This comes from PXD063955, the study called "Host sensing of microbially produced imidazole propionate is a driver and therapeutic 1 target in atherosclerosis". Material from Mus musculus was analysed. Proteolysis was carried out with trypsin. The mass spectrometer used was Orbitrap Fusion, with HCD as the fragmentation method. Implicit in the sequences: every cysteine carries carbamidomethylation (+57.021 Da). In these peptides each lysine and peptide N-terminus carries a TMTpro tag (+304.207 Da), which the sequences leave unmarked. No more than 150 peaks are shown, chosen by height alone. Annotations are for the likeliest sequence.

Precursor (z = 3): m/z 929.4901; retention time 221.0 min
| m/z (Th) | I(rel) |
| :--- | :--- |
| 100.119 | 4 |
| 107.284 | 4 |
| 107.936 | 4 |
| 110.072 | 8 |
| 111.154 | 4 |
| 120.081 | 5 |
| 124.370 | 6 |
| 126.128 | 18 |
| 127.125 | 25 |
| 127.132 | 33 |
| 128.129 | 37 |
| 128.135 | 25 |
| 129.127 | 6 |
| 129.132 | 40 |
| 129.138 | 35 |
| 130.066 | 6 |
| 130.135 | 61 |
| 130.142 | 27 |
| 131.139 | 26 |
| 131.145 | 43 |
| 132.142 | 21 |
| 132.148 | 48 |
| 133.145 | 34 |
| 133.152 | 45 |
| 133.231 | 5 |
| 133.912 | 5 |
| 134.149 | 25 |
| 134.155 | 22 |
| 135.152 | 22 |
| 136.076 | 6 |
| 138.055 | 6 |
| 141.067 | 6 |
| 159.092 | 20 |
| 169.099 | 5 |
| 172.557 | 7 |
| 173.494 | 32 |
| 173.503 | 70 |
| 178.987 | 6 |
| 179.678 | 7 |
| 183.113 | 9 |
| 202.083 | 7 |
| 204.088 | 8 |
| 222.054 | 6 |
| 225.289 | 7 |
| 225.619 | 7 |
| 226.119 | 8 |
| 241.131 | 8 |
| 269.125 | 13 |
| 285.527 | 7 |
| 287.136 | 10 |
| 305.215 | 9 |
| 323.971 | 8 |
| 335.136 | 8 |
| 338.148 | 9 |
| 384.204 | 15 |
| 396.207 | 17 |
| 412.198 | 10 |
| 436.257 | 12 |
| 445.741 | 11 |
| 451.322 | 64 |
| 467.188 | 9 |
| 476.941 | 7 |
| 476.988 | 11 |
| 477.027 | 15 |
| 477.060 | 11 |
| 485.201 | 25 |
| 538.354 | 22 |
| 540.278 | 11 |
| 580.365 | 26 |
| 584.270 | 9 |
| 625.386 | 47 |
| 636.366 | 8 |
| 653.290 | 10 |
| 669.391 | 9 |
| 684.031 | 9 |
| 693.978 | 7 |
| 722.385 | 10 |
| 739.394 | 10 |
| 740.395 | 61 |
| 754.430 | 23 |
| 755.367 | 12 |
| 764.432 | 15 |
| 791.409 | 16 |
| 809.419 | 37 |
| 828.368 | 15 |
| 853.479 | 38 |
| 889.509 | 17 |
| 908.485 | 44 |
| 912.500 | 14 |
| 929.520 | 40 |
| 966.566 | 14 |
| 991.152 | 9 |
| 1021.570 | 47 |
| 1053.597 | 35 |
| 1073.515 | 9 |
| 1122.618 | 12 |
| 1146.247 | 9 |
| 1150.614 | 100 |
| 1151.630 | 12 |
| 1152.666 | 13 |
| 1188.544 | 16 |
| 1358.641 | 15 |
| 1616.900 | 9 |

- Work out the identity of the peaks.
  451.322 [y1 +K] | 580.365 [y2 +E] | 740.395 [y3 +C] | 853.479 [y4 +I] | 966.566 [y5 +L] | 1053.597 [y6 +S] | 1152.666 [y7 +V] | 436.257 [b1 +M] | 722.385 [b4 +TAN] | 809.419 [b5 +S] | 908.485 [b6 +V] | 1021.570 [b7 +L] | 1150.614 [b8 +E] | 791.409 [b5-H2O] | 1122.618 [a8] | 202.083 [int(NS)] | 269.125 [int(PGN)] | 287.136 [int(TAN)] | 485.201 [int(PGNSE)] | 584.270 [int(PGNSEV)] | 305.215 [whole tag] | 126.128 [reporter] | 127.125 [reporter] | 127.132 [reporter] | 128.129 [reporter] | 128.135 [reporter] | 129.127 [reporter] | 129.132 [reporter] | 129.138 [reporter] | 130.135 [reporter] | 130.142 [reporter] | 131.139 [reporter] | 131.145 [reporter] | 132.142 [reporter] | 132.148 [reporter] | 133.145 [reporter] | 133.152 [reporter] | 134.149 [reporter] | 134.155 [reporter] | 135.152 [reporter]

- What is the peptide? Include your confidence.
  MTANSVLEPGNSEVSLICEK (prob. 99%)

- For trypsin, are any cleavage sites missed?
  There are none.